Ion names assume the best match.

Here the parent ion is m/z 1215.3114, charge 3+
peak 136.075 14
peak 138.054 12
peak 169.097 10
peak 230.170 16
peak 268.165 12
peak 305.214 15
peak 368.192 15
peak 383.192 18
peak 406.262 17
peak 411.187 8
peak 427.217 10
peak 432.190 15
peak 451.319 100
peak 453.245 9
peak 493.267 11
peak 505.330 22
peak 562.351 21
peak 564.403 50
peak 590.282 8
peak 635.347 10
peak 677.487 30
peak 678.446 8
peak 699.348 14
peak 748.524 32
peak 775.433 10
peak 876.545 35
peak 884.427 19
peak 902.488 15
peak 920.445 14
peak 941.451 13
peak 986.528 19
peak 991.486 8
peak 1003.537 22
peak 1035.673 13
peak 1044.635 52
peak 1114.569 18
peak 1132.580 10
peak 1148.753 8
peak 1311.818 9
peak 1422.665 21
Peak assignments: 451.32 [y(1)] | 564.40 [y(2)] | 748.52 [y(4)] | 677.49 [y(3)] | 1422.67 [b(16)] | 884.43 [b(10)] | 383.19 [internal PAVD] | 432.19 [b(5)] | 305.21 [whole tag] | 368.19 [b(5)-CH4SO] | 136.08 [Imm-Y] | 699.35 [b(8)] | 1035.67 [y(7)] | 941.45 [b(11)] | 268.17 [internal PGL] | 169.10 [internal AP] | 635.35 [b(8)-CH4SO] | 453.25 [internal PGLGQ] | 1311.82 [y(9)] | 1148.75 [y(8)] | 411.19 [internal PPTD]
Ranked matches: {"LGGGM(+15.99)PGLGQGPPTDAPAVDTAEQVYISSLALLK(+304.21)": "75%", "LGGGMP(+15.99)GLGQGPPTDAPAVDTAEQVYISSLALLK(+304.21)": "15%"}
Protein match: 26S proteasome non-ATPase regulatory subunit 14 (Psmd14, O35593)
Position in protein: 7-40
Organism: Mus musculus

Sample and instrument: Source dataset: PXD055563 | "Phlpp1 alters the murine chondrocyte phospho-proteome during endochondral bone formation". The sample was prepared from Mus musculus. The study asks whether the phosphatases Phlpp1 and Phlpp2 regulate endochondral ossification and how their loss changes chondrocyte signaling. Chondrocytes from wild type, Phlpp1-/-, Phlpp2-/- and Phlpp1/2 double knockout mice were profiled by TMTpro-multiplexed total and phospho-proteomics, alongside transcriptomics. Digestion enzyme: trypsin. Data were collected on Orbitrap Fusion Lumos.